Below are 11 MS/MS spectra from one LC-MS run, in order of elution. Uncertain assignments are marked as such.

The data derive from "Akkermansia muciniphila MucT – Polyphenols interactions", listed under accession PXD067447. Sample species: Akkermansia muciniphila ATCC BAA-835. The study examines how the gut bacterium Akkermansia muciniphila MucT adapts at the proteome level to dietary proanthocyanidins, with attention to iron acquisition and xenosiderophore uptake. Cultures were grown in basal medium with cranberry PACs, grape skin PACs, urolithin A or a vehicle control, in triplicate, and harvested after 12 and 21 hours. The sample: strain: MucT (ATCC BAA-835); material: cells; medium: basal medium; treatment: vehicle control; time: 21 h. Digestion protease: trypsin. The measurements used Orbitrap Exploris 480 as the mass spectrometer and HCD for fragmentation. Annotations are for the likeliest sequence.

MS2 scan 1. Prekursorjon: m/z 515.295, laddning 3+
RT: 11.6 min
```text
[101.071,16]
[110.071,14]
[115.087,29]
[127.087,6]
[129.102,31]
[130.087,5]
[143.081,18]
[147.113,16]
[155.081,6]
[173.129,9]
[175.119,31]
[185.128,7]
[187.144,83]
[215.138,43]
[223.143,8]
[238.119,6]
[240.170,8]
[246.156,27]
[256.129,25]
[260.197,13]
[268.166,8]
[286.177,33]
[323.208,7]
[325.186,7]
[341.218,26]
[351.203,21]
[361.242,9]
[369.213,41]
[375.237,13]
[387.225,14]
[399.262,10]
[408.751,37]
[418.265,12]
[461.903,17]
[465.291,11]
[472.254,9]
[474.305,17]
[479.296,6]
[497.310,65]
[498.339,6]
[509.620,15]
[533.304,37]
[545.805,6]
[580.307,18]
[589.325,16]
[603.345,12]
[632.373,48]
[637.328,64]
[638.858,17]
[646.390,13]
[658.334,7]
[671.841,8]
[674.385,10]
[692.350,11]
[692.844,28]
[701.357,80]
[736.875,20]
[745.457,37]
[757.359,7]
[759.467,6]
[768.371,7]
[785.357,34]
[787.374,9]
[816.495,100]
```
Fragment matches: 101.071 = imm. Q; 110.071 = imm. H; 127.087 = a1; 129.102 = y1-18; 130.087 = y1-17; 147.113 = y1; 155.081 = b1; 240.170 = a2; 268.166 = b2; 509.620 = p-17^3; 545.805 = y10^2; 589.325 = y11^2; 638.858 = y12^2; 646.390 = y6; 759.467 = y7; 768.371 = b7-17
Best hit: [Delta:H(2)C(2)]-QLVSHGHITVNGKK
Confidence: 35%
Alternative assignments: none close

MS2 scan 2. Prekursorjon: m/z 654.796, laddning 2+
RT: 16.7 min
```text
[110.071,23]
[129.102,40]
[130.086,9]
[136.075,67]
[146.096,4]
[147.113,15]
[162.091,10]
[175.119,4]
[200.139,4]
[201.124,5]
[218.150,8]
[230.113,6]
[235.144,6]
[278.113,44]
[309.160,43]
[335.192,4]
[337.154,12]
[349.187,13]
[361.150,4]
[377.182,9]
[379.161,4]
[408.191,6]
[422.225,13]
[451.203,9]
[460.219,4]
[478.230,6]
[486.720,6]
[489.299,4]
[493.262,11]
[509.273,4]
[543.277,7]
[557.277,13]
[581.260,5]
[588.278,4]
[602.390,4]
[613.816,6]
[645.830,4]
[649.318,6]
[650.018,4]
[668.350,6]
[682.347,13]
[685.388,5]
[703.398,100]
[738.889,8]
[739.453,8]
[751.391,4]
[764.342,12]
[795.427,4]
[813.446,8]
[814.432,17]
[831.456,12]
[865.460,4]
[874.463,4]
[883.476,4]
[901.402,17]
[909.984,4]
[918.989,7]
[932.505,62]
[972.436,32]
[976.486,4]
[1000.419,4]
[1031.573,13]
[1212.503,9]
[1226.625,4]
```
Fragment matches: 110.071 = imm. H; 129.102 = y1-18; 130.086 = y1-17; 136.075 = imm. Y; 146.096 = a1; 147.113 = y1; 200.139 = y2-18; 201.124 = y2-17; 218.150 = y2; 309.160 = a2; 337.154 = b2; 408.191 = b3; 451.203 = y8^2; 486.720 = y9^2; 649.318 = y6; 764.342 = y7; 901.402 = y8; 972.436 = y9
Best hit: [Delta:H(2)C(2)]-FYAHDENSTAK
Confidence: 50%
Alternative assignments: none close

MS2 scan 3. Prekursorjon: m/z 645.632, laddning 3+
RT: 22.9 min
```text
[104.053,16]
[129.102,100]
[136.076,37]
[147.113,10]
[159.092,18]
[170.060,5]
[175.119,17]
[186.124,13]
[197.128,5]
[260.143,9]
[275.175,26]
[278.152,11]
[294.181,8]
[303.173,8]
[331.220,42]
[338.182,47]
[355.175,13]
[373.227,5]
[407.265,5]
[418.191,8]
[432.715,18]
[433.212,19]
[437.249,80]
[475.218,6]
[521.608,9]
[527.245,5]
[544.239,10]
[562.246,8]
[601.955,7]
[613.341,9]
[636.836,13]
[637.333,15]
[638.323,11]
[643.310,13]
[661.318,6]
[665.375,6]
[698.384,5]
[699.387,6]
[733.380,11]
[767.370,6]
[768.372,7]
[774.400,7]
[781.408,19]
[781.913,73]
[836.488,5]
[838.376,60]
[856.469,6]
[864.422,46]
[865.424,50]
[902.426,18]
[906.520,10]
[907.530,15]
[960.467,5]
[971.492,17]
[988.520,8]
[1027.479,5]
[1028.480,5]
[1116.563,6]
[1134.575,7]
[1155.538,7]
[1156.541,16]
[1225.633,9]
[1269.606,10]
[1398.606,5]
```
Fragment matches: 104.053 = imm. M; 129.102 = y1-18; 136.076 = imm. Y; 147.113 = y1; 260.143 = b2; 278.152 = y2; 338.182 = b5-17^2; 373.227 = b3; 601.955 = y14^3; 838.376 = y13^2; 902.426 = y14^2
Best hit: MKIYRPSDTC[Propionamide]FDEMK
Confidence: 35%
Alternative assignments: none close

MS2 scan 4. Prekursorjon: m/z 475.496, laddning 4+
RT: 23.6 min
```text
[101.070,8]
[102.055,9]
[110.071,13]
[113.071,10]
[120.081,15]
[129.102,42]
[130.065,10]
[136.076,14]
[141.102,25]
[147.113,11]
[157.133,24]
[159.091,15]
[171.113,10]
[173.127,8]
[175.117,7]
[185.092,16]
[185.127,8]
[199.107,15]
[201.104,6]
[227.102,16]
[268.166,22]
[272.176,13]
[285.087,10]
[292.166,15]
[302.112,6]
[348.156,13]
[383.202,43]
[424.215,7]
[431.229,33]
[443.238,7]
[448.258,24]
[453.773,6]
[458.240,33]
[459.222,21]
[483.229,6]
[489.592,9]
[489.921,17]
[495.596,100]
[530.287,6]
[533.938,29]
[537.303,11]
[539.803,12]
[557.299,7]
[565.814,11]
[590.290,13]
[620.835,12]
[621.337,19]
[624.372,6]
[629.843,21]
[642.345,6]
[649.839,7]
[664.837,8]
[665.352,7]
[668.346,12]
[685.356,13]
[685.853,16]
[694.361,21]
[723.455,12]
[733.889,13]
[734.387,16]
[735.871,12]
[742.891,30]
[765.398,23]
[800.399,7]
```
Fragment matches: 101.070 = imm. Q; 102.055 = imm. E; 159.091 = imm. W; 175.117 = y1; 272.176 = a2; 495.596 = y12^3; 533.938 = y13^3; 557.299 = y9-17^2; 565.814 = y9^2; 620.835 = y10-18^2; 629.843 = y10^2; 685.356 = y11-18^2; 685.853 = y11-17^2; 694.361 = y11^2; 733.889 = y12-18^2; 734.387 = y12-18^2 M+1; 742.891 = y12^2; 800.399 = y13^2
Best hit: IWDPEQAAVIRDRC[Propionamide]R
Confidence: 65%
Alternative assignments: none close

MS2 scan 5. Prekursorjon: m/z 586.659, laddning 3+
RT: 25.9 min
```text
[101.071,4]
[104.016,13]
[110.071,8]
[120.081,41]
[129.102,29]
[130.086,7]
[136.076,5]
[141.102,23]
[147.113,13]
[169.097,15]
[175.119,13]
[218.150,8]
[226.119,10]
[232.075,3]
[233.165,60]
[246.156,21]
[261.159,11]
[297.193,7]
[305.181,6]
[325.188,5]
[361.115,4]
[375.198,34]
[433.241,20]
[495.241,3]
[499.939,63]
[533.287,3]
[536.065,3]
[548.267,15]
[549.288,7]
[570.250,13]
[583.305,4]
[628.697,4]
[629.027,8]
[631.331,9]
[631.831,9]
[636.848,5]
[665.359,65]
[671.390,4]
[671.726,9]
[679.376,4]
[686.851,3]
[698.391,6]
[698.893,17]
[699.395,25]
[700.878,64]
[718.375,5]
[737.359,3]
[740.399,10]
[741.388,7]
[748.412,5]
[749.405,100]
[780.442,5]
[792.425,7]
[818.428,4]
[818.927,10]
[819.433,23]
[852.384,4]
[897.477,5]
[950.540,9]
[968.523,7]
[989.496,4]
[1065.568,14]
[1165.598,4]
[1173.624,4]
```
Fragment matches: 120.081 = imm. F; 129.102 = y1-18; 130.086 = y1-17; 141.102 = internal PA-28; 147.113 = y1; 169.097 = internal PA; 218.150 = y2; 226.119 = internal PAG; 233.165 = a2; 261.159 = b2; 305.181 = y3; 325.188 = internal PAGV; 433.241 = y5; 499.939 = y16^3; 548.267 = y6; 636.848 = y13^2; 665.359 = y14^2; 700.878 = y15^2; 718.375 = y8; 740.399 = y16-18^2; 749.405 = y16^2; 989.496 = y10; 1173.624 = y12
Best hit: FIPAGVAIRDGIN[Deamidated]GASAK
Confidence: 99%
Alternative assignments: none close
Bond coverage: 12 of 17 | Protein match: Sulfatase (Amuc_0121, B2ULS2)

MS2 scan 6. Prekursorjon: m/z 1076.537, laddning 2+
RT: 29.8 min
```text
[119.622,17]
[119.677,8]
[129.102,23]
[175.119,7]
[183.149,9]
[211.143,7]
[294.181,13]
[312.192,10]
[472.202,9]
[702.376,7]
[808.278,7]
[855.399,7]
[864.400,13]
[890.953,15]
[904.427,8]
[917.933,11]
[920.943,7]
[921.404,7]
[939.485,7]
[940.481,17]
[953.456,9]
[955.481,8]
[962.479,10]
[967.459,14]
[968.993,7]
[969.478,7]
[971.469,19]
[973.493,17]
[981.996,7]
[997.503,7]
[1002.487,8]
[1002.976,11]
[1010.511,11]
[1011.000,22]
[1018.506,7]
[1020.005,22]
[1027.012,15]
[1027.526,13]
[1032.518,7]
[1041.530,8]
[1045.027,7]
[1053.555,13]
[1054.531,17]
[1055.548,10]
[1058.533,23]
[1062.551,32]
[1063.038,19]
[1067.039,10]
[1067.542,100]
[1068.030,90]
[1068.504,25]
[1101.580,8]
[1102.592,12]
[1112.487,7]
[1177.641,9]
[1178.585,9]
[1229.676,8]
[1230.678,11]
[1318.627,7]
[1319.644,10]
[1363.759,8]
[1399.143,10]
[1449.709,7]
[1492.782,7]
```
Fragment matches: 129.102 = y1-18; 702.376 = y7; 808.278 = b7; 955.481 = y10-18; 973.493 = y10; 1002.487 = b19^2; 1101.580 = y11; 1102.592 = y11 M+1; 1229.676 = y12; 1230.678 = y12 M+1
Best hit: MGPMMEMIKKGVDANEAVAK selected as M+2
Confidence: 90%
Alternative assignments: none close
Bond coverage: 6 of 19 | Protein match: NIF system FeS cluster assembly NifU N-terminal domain-containing protein (Amuc_1902, B2UNK0)

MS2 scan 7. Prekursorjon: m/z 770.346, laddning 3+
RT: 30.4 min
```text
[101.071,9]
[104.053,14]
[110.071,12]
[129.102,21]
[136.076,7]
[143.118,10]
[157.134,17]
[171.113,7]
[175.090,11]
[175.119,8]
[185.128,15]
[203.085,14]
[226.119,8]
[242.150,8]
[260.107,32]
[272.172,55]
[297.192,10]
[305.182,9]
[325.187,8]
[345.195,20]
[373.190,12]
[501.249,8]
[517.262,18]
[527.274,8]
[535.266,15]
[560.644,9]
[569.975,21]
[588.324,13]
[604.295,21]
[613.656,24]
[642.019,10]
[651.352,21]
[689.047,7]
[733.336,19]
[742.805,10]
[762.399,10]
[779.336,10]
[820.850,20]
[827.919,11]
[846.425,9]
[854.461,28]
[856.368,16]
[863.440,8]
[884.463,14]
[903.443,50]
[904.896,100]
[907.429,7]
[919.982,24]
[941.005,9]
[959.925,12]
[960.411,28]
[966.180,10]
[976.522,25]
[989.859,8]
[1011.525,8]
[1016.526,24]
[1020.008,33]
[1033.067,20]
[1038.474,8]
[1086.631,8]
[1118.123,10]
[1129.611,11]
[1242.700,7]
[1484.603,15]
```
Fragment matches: 101.071 = imm. Q; 104.053 = imm. M; 175.090 = a2; 175.119 = y1; 203.085 = b2; 226.119 = internal PAG; 242.150 = internal AGL; 260.107 = b3; 325.187 = internal PAGV; 345.195 = a4; 373.190 = b4; 501.249 = b5; 535.266 = y5; 742.805 = y13^2; 779.336 = y7; 820.850 = y15^2; 856.368 = y16^2; 904.896 = y17^2; 907.429 = y8; 959.925 = y18-18^2; 960.411 = y18-17^2; 1484.603 = y13
Best hit: MAGLQPAGVCCE[Dehydrated]IM[Oxidation]KEDGTMAR
Confidence: 85%
Alternative assignments: none close
Bond coverage: 11 of 21 | Protein match: Riboflavin biosynthesis protein RibBA (ribBA, B2UNE8)

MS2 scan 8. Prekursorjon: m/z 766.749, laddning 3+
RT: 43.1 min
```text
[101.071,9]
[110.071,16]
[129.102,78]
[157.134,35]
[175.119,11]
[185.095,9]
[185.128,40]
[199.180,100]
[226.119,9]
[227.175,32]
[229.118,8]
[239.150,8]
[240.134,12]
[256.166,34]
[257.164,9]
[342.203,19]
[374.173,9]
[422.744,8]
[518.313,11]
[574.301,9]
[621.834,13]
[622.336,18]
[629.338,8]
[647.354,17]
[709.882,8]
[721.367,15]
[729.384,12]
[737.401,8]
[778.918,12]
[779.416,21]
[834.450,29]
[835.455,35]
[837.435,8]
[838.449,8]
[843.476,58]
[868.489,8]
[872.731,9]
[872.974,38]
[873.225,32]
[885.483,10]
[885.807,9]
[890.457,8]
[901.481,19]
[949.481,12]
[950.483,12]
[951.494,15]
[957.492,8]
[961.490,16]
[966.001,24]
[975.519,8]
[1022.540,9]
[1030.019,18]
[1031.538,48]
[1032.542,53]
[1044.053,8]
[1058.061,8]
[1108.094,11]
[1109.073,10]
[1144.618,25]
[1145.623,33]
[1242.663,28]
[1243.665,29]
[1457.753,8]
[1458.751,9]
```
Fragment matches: 129.102 = y1-18; 157.134 = a2; 185.128 = b2; 256.166 = b3; 374.173 = internal IEM; 621.834 = y11^2; 622.336 = y11^2 M+1; 629.338 = b6; 729.384 = y13^2; 778.918 = y14^2; 779.416 = y14^2 M+1; 835.455 = y15^2; 890.457 = y7; 961.490 = y8; 1145.623 = y10; 1242.663 = y11; 1243.665 = y11 M+1; 1457.753 = y13; 1458.751 = y13 M+1
Best hit: ALAIEMLVNTPAIANC[Propionamide]IREGK
Confidence: 35%
Alternative assignments: none close

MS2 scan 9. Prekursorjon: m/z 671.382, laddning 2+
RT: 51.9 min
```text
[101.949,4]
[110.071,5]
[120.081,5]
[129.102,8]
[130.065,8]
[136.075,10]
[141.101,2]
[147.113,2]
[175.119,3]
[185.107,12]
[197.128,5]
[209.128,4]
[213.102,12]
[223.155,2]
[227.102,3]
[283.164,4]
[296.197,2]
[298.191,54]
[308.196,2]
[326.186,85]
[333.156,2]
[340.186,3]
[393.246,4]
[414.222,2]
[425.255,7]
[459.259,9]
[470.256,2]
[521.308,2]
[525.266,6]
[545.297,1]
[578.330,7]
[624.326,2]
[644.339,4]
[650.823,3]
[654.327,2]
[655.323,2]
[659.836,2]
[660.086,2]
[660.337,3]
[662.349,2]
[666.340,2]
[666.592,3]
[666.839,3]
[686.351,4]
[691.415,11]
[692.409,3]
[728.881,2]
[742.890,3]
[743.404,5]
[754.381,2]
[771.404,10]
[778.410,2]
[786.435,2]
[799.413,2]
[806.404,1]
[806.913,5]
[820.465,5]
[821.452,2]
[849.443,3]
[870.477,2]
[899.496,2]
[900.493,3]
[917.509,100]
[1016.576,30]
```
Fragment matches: 120.081 = imm. F; 129.102 = y1-18; 147.113 = y1; 197.128 = internal VP; 227.102 = internal PE; 298.191 = a2; 326.186 = b2; 333.156 = internal GQF; 340.186 = internal PEL; 393.246 = y3; 425.255 = b3; 459.259 = y8^2; 521.308 = y4; 525.266 = internal PELGQ; 578.330 = y5; 691.415 = y6; 821.452 = b7; 899.496 = y8-18; 917.509 = y8; 1016.576 = y9
Best hit: [Delta:H(2)C(2)]-IWVPELGQFVK
Confidence: 85%
Alternative assignments: none close
Bond coverage: 7 of 10 | Protein match: Large ribosomal subunit protein bL28 (rpmB, B2URC9)

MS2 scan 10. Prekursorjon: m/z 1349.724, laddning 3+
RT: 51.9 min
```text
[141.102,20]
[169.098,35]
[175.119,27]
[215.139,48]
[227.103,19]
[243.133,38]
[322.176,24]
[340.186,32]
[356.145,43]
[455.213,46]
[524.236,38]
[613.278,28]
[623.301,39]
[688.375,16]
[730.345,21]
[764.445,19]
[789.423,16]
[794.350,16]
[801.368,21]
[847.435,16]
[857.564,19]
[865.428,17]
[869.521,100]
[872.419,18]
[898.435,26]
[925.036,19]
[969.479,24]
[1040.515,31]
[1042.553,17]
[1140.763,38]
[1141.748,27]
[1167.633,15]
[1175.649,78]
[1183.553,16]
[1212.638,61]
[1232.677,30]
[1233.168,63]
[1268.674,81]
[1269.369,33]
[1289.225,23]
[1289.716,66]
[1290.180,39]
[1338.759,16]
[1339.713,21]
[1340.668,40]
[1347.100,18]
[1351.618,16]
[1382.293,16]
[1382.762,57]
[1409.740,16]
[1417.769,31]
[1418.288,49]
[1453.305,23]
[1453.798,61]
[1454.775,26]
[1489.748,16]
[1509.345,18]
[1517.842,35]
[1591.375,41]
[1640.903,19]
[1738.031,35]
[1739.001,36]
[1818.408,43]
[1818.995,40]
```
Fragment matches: 141.102 = internal PA-28; 169.098 = internal PA; 175.119 = y1; 215.139 = a2; 227.103 = internal PE; 243.133 = b2; 322.176 = b3-18; 340.186 = b3; 356.145 = internal PEE; 455.213 = internal PEEV; 524.236 = internal PAPEE; 613.278 = internal PGQMAQ; 730.345 = internal PEEVFQ; 764.445 = y14^2; 847.435 = b8-18; 857.564 = y7; 865.428 = b8; 869.521 = y16^2; 925.036 = y17-17^2; 1140.763 = y10; 1175.649 = y22^2; 1233.168 = y23^2; 1268.674 = y36^3; 1289.716 = y24^2; 1382.762 = y26^2; 1409.740 = y27-17^2; 1418.288 = y27^2; 1453.798 = y28^2; 1517.842 = y29^2; 1591.375 = y30^2; 1640.903 = y31^2; 1738.031 = y16
Best hit: ELPAPEEVFQAASVIN[Deamidated]PGQMAQPINTGDGILLTQLVKR selected as M+1
Confidence: 85%
Alternative assignments: none close
Bond coverage: 16 of 37 | Protein match: Uncharacterized protein (Amuc_1599, B2ULN2)

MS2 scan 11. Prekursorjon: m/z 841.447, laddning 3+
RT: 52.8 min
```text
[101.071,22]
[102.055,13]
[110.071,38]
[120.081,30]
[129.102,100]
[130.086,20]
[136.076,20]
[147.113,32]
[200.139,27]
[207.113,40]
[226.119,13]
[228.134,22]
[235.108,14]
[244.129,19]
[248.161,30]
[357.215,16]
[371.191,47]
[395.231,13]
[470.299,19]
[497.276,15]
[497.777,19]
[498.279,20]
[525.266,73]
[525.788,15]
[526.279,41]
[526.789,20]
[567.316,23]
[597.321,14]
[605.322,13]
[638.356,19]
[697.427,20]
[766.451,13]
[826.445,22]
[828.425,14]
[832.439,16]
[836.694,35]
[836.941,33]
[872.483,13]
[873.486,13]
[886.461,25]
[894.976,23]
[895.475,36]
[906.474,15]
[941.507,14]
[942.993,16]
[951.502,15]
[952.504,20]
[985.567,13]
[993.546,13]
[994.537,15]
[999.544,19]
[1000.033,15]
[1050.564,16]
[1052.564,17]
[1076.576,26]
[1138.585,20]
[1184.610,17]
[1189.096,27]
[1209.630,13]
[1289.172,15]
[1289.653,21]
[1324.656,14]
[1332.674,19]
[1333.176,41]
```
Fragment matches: 101.071 = imm. Q; 102.055 = imm. E; 110.071 = imm. H; 120.081 = imm. F; 207.113 = a2; 235.108 = b2; 371.191 = y4; 525.266 = y6; 638.356 = y7; 886.461 = b15^2; 942.993 = b16^2; 999.544 = b17^2; 1076.576 = b19^2; 1209.630 = y22-17^2
Best hit: SFQQTGEMTLHILR[Deamidated]QLLPGPPSA
Confidence: 15%
Alternative assignments: SFQQ[Deamidated]TGEMTLHILRQLLPGPPSA (10%); SFQ[Deamidated]QTGEMTLHILRQLLPGPPSA (5%); SFQQTGEMTLHILRQ[Deamidated]LLPGPPSA (5%)